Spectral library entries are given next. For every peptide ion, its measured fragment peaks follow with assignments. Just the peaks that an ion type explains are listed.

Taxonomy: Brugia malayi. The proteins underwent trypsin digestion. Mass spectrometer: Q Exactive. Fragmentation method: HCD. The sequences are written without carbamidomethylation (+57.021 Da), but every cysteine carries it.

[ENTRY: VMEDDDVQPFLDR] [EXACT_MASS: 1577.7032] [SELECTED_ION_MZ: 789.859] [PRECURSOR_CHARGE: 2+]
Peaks
add_peak(1348.592, 30) = y11+
add_peak(1219.552, 23) = y10+
add_peak(1104.521, 14) = y9+
add_peak(989.503, 19) = y8+
add_peak(932.357, 6) = b8+
add_peak(874.473, 31) = y7+
add_peak(804.303, 4) = b7+
add_peak(775.404, 30) = y6+
add_peak(758.379, 12) = y6-NH3+
add_peak(740.319, 5) = y12++
add_peak(687.220, 4) = b6-H2O+
add_peak(674.802, 4) = y11++
add_peak(647.347, 100) = y5+
add_peak(630.319, 6) = y5-NH3+
add_peak(475.184, 4) = b4+
add_peak(475.127, 10) = int. EDDD
add_peak(473.238, 4) = int. PFLD
add_peak(403.228, 12) = y3+
add_peak(386.201, 3) = y3-NH3+
add_peak(376.116, 4) = int. MED
add_peak(360.155, 7) = b3+
add_peak(358.210, 4) = int. PFL
add_peak(346.086, 14) = int. DDD
add_peak(290.144, 15) = y2+
add_peak(261.089, 11) = int. ME
add_peak(245.127, 18) = int. PF
add_peak(233.094, 6) = int. ME-CO
add_peak(231.115, 36) = b2+
add_peak(231.060, 4) = int. DD
add_peak(228.133, 5) = int. VQ
add_peak(217.132, 14) = int. PF-CO
add_peak(203.120, 81) = a2+
add_peak(175.118, 51) = y1+
add_peak(120.080, 25) = immonium F
add_peak(104.052, 29) = immonium M
add_peak(102.055, 4) = immonium E
Confidence: 99%

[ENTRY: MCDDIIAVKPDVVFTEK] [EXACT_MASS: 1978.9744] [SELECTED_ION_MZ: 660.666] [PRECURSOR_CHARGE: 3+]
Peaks
add_peak(1233.692, 5) = y11+ iso1
add_peak(1232.687, 5) = y11+
add_peak(1062.580, 10) = y9+
add_peak(934.485, 38) = y8+
add_peak(924.972, 32) = y16++
add_peak(844.956, 29) = y15++
add_peak(787.441, 8) = y14++
add_peak(722.405, 6) = y6+
add_peak(673.388, 12) = y12++
add_peak(623.338, 5) = y5+
add_peak(616.845, 6) = y11++
add_peak(531.793, 6) = y9++
add_peak(524.269, 10) = y4+
add_peak(522.131, 10) = b4+
add_peak(504.174, 9) = int. CDDI
add_peak(457.227, 7) = int. DDII
add_peak(411.222, 10) = int. PDVV
add_peak(407.104, 5) = b3+
add_peak(391.090, 53) = int. CDD
add_peak(377.201, 13) = y3+
add_peak(344.144, 16) = int. DDI
add_peak(342.201, 5) = int. DII
add_peak(312.154, 34) = int. PDV
add_peak(292.077, 19) = b2+
add_peak(284.196, 8) = int. IAV
add_peak(276.155, 8) = y2+
add_peak(276.064, 23) = int. CD
add_peak(264.082, 7) = a2+
add_peak(258.144, 12) = y2-H2O+
add_peak(229.118, 6) = int. DI
add_peak(227.175, 6) = int. II
add_peak(213.086, 45) = int. PD
add_peak(201.123, 11) = int. DI-CO
add_peak(199.180, 8) = int. II-CO
add_peak(185.128, 9) = int. IA
add_peak(185.091, 9) = int. PD-CO
add_peak(171.112, 5) = int. AV
add_peak(157.133, 6) = int. IA-CO
add_peak(147.112, 16) = y1+
add_peak(143.117, 6) = int. AV-CO
add_peak(133.043, 16) = immonium C(cam)
add_peak(130.086, 15) = y1-NH3+
add_peak(129.102, 100) = y1-H2O+
add_peak(120.081, 36) = immonium F
add_peak(104.053, 72) = immonium M
Confidence: 99%